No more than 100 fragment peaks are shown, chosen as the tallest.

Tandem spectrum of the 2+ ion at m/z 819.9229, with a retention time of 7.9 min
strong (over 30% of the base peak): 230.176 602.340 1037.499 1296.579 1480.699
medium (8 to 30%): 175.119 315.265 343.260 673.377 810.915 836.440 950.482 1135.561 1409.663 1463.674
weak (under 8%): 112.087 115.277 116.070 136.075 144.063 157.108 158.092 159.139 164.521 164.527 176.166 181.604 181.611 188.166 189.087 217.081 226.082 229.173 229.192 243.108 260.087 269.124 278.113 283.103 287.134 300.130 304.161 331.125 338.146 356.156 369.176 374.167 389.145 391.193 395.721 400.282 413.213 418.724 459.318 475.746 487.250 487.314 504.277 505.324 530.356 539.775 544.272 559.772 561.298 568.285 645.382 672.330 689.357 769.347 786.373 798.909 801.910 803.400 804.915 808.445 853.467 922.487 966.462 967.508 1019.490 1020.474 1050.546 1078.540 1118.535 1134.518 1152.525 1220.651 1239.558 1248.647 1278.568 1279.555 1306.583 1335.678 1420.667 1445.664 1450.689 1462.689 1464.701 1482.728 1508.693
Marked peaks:
* 112.087 = imm. R-NH3
* 136.075 = imm. Y
* 157.108 = y1-H2O
* 158.092 = y1-NH3
* 175.119 = y1
* 189.087 = int(SE-CO)
* 217.081 = int(SE)
* 243.108 = int(NQ)
* 260.087 = int(GSD)
* 278.113 = int(YN)
* 287.134 = y2-NH3
* 300.130 = int(NQG)
* 304.161 = y2
* 315.265 = a1
* 331.125 = int(GSDA)
* 343.260 = b1
* 374.167 = y3-NH3
* 391.193 = y3
* 400.282 = b2
* 413.213 = int(NQGL)
* 459.318 = a3
* 487.250 = y4-NH3
* 487.314 = b3
* 504.277 = y4
* 544.272 = y5-NH3
* 561.298 = y5
* 602.340 = b4
* 672.330 = y6-NH3
* 673.377 = b5
* 689.357 = y6
* 786.373 = y7-NH3
* 803.400 = y7
* 810.915 = precursor-H2O^2
* 836.440 = b6
* 922.487 = a7
* 950.482 = b7
* 966.462 = y8
* 1019.490 = y9-H2O
* 1020.474 = y9-NH3
* 1037.499 = y9
* 1050.546 = a8
* 1078.540 = b8
* 1118.535 = b9-NH3
* 1134.518 = y10-H2O
* 1135.561 = b9
* 1152.525 = y10
* 1220.651 = a10
* 1239.558 = y11
* 1248.647 = b10
* 1278.568 = y12-H2O
* 1279.555 = y12-NH3
* 1296.579 = y12
* 1335.678 = b11
* 1464.701 = b12
Peptide call: (+229.16)-IGSDAYNQGLSER
Confidence: 99%
Mods: a TMT 6/10/11-plex tag on the N-terminus
Molecular formula: C66[13C]4H112N19[15N]O25
Monoisotopic mass: 1637.8212 Da
Protein: Outer membrane protein A (ompA, P0A911)
Location: 264-276
Protein's organism: Escherichia coli
Precursor neutral mass: 1637.831 Da
Order taken from the database: none

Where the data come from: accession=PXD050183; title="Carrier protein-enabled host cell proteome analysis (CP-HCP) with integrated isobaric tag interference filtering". Species of origin: Escherichia coli. Sample conditions: strain: DH5-alpha; material: cell lysate digest; medium: LB broth. Proteins were cut into peptides with trypsin. Mass spectrometer Orbitrap Fusion, fragmentation HCD.